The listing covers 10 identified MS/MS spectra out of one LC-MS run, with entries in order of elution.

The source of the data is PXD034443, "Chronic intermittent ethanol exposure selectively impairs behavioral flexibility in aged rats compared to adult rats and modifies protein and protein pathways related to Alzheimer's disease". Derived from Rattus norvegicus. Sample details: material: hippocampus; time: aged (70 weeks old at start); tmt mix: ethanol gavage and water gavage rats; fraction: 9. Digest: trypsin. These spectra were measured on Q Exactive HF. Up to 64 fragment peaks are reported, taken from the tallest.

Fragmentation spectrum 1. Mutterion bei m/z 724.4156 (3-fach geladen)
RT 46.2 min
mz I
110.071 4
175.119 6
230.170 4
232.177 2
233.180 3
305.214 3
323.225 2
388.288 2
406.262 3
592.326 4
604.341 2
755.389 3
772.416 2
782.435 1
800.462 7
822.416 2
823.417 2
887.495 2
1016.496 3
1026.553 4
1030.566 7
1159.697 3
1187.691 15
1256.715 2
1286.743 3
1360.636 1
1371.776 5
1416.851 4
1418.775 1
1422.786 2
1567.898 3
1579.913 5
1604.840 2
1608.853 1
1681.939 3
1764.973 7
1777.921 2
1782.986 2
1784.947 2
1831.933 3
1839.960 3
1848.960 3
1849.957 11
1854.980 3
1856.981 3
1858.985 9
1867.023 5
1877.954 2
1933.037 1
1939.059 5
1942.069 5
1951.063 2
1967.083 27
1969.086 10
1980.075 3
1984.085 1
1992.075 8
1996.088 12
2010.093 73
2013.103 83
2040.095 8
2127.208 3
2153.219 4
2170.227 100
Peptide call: (+304.21)-TGEYK(+304.21)PSPVNTLTR
Confidence: 90%
Elemental formula: C84[13C]14H161N21[15N]4O29 | Precursor error: +0.3 ppm | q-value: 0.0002 | Organism: Rattus norvegicus
Annotation: y1 +R at 175.119; y5 at 604.341; y7 +PV at 800.462; y8 +S at 887.495; y10 +K(+304.21)P at 1416.851; y11 +Y at 1579.913; b1 +(+304.21)-T at 406.262; b3 +GE at 592.326; b4 +Y at 755.389; b5 +K(+304.21) at 1187.691; b7 +PS at 1371.776; b9 +PV at 1567.898; b10 +N at 1681.939; b11 +T at 1782.986; b11-H2O at 1764.973; a5 at 1159.697; whole tag at 305.214

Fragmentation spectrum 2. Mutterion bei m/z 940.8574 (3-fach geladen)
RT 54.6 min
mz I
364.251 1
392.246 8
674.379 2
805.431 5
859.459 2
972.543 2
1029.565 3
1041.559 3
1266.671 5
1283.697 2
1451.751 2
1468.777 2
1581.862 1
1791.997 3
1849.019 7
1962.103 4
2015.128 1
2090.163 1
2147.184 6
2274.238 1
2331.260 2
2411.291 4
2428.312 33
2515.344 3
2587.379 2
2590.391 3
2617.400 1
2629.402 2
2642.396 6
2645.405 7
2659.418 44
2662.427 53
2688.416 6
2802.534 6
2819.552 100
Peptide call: (+304.21)-SPGQGQLGPLLGQPQPRPPPQGGPR
Confidence: 90%
Elemental formula: C118[13C]7H203N37[15N]2O35 | Precursor error: +0.9 ppm | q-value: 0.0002 | Organism: Rattus norvegicus
Annotation: y8 at 805.431; y12 at 1283.697; y14 +GQ at 1468.777; y15 +L at 1581.862; y17 +PL at 1791.997; y18 +G at 1849.019; y19 +L at 1962.103; y20 +Q at 2090.163; y21 +G at 2147.184; b1 +(+304.21)-S at 392.246; b4 +PGQ at 674.379; b6 +GQ at 859.459; b7 +L at 972.543; b8 +G at 1029.565; y10-NH3 at 1041.559; y12-NH3 at 1266.671; y14-NH3 at 1451.751; b24-NH3 at 2629.402; a1 at 364.251

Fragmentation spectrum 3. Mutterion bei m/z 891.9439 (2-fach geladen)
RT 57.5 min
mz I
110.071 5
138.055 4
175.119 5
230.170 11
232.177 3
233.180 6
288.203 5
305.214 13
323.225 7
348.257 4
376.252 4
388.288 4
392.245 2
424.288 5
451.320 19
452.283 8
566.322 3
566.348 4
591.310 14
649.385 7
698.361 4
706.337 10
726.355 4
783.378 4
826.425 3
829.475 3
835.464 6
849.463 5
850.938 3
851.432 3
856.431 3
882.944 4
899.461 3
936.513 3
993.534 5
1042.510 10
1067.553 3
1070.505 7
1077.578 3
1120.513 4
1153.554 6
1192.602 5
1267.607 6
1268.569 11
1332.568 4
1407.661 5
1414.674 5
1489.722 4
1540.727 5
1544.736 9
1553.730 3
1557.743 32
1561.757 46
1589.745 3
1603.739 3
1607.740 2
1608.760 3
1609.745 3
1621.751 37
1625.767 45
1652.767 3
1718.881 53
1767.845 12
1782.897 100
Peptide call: (+304.21)-FNC(+57.02)GTWM(+15.99)DK(+304.21)
Confidence: 90%
Elemental formula: C66[13C]14H121N15[15N]4O22S2 | Precursor error: +0.4 ppm | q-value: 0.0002 | Organism: Rattus norvegicus
Annotation: y1 +K(+304.21) at 451.320; y2 +D at 566.348; y4 +WM(+15.99) at 899.461; b1 +(+304.21)-F at 452.283; b2 +N at 566.322; b3 +C(+57.02) at 726.355; b4 +G at 783.378; b6 +TW at 1070.505; b8 +M(+15.99)D at 1332.568; y3-CH4SO at 649.385; y4-CH4SO at 835.464; y5-CH4SO at 936.513; y6-CH4SO at 993.534; y8-CH4SO at 1267.607; b8-CH4SO at 1268.569; a1 at 424.288; a3 at 698.361; a6 at 1042.510; precursor-H2O(2+) at 882.944; whole tag at 305.214

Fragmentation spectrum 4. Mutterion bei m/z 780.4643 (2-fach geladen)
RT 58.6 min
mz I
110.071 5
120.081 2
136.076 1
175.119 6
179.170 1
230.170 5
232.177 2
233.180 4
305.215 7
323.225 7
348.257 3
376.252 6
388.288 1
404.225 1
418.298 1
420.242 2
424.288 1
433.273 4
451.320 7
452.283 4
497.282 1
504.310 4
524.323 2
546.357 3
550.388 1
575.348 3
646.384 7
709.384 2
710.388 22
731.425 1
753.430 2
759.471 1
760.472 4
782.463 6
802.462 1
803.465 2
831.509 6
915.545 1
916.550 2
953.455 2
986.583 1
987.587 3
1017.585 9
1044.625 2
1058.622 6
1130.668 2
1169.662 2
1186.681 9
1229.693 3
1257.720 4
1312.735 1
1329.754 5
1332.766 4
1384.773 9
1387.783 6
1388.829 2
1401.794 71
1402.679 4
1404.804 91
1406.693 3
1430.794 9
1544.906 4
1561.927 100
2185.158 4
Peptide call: (+304.21)-AQAALAVNISAAR
Confidence: 90%
Elemental formula: C61[13C]7H119N19[15N]2O20 | Precursor error: +1.6 ppm | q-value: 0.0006 | Organism: Rattus norvegicus
Annotation: y1 +R at 175.119; y4 +SAA at 404.225; b1 +(+304.21)-A at 376.252; b2 +Q at 504.310; b3 +A at 575.348; b4 +A at 646.384; b5 +L at 759.471; a1 at 348.257; whole tag at 305.215

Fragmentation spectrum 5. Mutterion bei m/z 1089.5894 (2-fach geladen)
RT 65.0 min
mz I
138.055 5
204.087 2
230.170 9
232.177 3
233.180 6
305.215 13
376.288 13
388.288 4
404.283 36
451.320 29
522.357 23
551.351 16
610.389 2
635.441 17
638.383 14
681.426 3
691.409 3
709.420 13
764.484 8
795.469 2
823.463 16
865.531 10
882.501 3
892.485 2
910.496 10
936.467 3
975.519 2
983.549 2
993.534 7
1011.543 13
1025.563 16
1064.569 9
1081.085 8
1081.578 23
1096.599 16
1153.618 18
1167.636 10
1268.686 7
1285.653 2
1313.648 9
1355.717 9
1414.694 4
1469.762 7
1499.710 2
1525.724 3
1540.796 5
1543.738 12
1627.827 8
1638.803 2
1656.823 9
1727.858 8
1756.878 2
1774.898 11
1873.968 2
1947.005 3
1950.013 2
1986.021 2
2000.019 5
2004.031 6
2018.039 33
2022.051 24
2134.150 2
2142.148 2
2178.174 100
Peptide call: (+304.21)-VFSANSTAAC(+57.02)TELAK(+304.21)
Confidence: 99%
Elemental formula: C82[13C]14H158N20[15N]4O30S | Precursor error: -0.2 ppm | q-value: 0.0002 | Organism: Rattus norvegicus
Annotation: y1 +K(+304.21) at 451.320; y2 +A at 522.357; y3 +L at 635.441; y4 +E at 764.484; y5 +T at 865.531; y6 +C(+57.02) at 1025.563; y7 +A at 1096.599; y8 +A at 1167.636; y9 +T at 1268.686; y10 +S at 1355.717; y11 +N at 1469.762; y12 +A at 1540.796; y13 +S at 1627.827; y14 +F at 1774.898; b1 +(+304.21)-V at 404.283; b2 +F at 551.351; b3 +S at 638.383; b4 +A at 709.420; b5 +N at 823.463; b6 +S at 910.496; b7 +T at 1011.543; b9 +AA at 1153.618; b10 +C(+57.02) at 1313.648; b11 +T at 1414.694; b12 +E at 1543.738; b13 +L at 1656.823; b14 +A at 1727.858; y14-H2O at 1756.878; b4-H2O at 691.409; b6-H2O at 892.485; b7-H2O at 993.534; b8-H2O at 1064.569; b12-H2O at 1525.724; b13-H2O at 1638.803; a1 at 376.288; a3 at 610.389; a4 at 681.426; a5 at 795.469; a6 at 882.501; a7 at 983.549; a10 at 1285.653; precursor-NH3(2+) at 1081.085; precursor at 2178.174; whole tag at 305.215

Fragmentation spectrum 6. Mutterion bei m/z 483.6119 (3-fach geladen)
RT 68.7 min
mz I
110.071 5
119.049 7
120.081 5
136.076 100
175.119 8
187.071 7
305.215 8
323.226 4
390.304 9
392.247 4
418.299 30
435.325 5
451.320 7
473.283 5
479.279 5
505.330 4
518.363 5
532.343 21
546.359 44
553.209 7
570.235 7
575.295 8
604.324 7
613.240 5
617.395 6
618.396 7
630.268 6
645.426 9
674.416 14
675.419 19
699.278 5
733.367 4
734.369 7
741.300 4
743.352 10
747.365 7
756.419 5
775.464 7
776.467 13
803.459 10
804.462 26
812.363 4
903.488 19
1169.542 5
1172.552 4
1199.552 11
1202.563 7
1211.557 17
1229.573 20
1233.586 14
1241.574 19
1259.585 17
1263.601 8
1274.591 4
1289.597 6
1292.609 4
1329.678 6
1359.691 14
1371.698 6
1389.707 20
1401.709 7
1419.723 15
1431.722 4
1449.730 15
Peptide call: (+304.21)-INIAEMAVQR
Confidence: 90%
Elemental formula: C56[13C]7H110N16[15N]2O18S | Precursor error: -0.2 ppm | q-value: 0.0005 | Organism: Rattus norvegicus
Annotation: y1 +R at 175.119; y4 +AVQ at 473.283; y5 +M at 604.324; y6 +E at 733.367; b1 +(+304.21)-I at 418.299; b2 +N at 532.343; b3 +I at 645.426; a1 at 390.304; whole tag at 305.215

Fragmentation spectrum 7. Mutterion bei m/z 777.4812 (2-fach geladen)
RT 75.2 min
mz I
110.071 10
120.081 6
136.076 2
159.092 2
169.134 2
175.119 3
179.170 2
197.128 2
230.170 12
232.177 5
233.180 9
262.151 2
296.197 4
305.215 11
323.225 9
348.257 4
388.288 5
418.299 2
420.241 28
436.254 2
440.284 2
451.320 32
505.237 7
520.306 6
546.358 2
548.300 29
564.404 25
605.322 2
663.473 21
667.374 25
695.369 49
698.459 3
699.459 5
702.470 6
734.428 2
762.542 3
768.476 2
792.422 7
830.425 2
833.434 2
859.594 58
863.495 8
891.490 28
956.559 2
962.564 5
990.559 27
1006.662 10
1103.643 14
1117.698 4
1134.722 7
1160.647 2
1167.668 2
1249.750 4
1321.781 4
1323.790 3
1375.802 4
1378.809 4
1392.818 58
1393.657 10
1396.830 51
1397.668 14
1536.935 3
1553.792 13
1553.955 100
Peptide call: (+304.21)-DQFPVVLK(+304.21)
Confidence: 99%
Elemental formula: C61[13C]14H122N12[15N]4O18 | Precursor error: +0.3 ppm | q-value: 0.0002
Annotation: y1 +K(+304.21) at 451.320; y2 +L at 564.404; y3 +V at 663.473; y4 +V at 762.542; y5 +P at 859.594; y6 +F at 1006.662; y7 +Q at 1134.722; b1 +(+304.21)-D at 420.241; b2 +Q at 548.300; b3 +F at 695.369; b4 +P at 792.422; b5 +V at 891.490; b6 +V at 990.559; b7 +L at 1103.643; y7-NH3 at 1117.698; a2 at 520.306; a3 at 667.374; a5 at 863.495; a6 at 962.564; precursor-H2O(2+) at 768.476; precursor at 1553.955; int(PV-CO) at 169.134; int(PV) at 197.128; int(PVV) at 296.197; imm. F at 120.081; whole tag at 305.215

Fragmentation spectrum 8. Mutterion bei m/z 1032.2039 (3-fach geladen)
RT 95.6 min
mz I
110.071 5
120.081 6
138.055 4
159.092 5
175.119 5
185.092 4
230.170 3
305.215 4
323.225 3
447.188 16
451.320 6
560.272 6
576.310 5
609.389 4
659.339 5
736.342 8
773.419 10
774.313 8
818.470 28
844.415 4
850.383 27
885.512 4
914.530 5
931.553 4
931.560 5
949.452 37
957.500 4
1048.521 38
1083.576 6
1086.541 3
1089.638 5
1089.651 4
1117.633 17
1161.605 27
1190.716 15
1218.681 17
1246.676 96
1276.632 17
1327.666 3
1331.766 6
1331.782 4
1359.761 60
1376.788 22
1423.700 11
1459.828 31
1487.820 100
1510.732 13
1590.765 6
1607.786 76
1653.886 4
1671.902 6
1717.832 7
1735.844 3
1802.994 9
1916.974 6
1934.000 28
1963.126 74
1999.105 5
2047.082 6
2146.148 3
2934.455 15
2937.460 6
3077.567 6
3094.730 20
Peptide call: (+304.21)-RIEDLWELQPSFDIVVNC(+57.02)SGLGSR
Confidence: 99%
Elemental formula: C130[13C]7H217N35[15N]2O42S | Precursor error: +0.7 ppm | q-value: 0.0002 | Organism: Rattus norvegicus
Annotation: y1 +R at 175.119; y6 at 576.310; y7 +C(+57.02) at 736.342; y8 +N at 850.383; y9 +V at 949.452; y10 +V at 1048.521; y11 +I at 1161.605; y12 +D at 1276.632; y13 +F at 1423.700; y14 +S at 1510.732; y15 +P at 1607.786; y16 +Q at 1735.844; b4 at 818.470; b5 +L at 931.553; b6 +W at 1117.633; b7 +E at 1246.676; b8 +L at 1359.761; b9 +Q at 1487.820; b11 +PS at 1671.902; b13 +FD at 1934.000; b14 +I at 2047.082; b15 +V at 2146.148; y15-NH3 at 1590.765; y16-H2O at 1717.832; b5-NH3 at 914.530; b11-H2O at 1653.886; b13-NH3 at 1916.974; a6 at 1089.638; a7 at 1218.681; a8 at 1331.766; a9 at 1459.828; int(PS) at 185.092; int(PSFD) at 447.188; int(PSFDI) at 560.272; int(PSFDIV) at 659.339; imm. F at 120.081; imm. W at 159.092; whole tag at 305.215

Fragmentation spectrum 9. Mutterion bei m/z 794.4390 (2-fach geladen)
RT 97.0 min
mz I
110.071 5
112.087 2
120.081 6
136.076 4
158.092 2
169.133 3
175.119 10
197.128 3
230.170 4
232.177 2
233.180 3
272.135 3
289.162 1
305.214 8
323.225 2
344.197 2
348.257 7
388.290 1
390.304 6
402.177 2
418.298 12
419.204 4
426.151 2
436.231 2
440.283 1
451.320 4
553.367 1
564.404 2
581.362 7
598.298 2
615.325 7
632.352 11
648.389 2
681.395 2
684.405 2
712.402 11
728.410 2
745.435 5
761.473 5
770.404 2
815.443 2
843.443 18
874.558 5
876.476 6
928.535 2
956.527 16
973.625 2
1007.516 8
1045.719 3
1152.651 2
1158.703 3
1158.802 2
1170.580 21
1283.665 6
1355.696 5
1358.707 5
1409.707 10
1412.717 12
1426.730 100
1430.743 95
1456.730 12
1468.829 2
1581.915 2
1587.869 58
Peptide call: (+304.21)-LYMMLPVFNR
Confidence: 99%
Elemental formula: C68[13C]7H119N15[15N]2O16S2 | Precursor error: -0.2 ppm | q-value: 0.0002
Annotation: y1 +R at 175.119; y2 +N at 289.162; y3 +F at 436.231; y5 +PV at 632.352; y6 +L at 745.435; y7 +M at 876.476; y8 +M at 1007.516; y9 +Y at 1170.580; b1 +(+304.21)-L at 418.298; b2 +Y at 581.362; b3 +M at 712.402; b4 +M at 843.443; b5 +L at 956.527; b7 +PV at 1152.651; y1-NH3 at 158.092; y2-NH3 at 272.135; y3-NH3 at 419.204; y5-NH3 at 615.325; y6-NH3 at 728.410; a1 at 390.304; a2 at 553.367; a3 at 684.405; a4 at 815.443; a5 at 928.535; precursor at 1587.869; int(PVF) at 344.197; int(YMM) at 426.151; imm. R-NH3 at 112.087; imm. F at 120.081; imm. Y at 136.076; whole tag at 305.214

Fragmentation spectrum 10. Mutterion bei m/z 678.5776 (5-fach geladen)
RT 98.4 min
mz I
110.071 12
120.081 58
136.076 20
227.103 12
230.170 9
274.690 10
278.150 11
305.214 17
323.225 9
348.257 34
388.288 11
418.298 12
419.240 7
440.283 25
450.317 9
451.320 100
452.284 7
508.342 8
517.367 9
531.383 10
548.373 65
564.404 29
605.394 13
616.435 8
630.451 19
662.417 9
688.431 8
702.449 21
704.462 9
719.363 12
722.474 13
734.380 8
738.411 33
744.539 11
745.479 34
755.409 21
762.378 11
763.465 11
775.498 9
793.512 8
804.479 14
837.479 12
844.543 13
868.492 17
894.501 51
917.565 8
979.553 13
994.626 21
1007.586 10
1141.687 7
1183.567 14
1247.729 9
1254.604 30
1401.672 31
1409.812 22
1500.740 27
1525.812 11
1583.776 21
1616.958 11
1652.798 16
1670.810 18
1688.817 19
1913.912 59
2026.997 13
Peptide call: (+304.21)-NDANPETHAFVTSPEIVTALAIAGTLK(+304.21)
Confidence: 90%
Elemental formula: C139[13C]14H248N34[15N]4O47 | Precursor error: -0.6 ppm | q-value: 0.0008 | Organism: Rattus norvegicus
Annotation: y1 +K(+304.21) at 451.320; y2 +L at 564.404; y4 +GT at 722.474; y5 +A at 793.512; b4 at 719.363; b8 at 1183.567; b9 +A at 1254.604; b10 +F at 1401.672; b11 +V at 1500.740; b13 +TS at 1688.817; y4-H2O at 704.462; y5-H2O at 775.498; b12-H2O at 1583.776; b13-H2O at 1670.810; imm. H at 110.071; imm. F at 120.081; whole tag at 305.214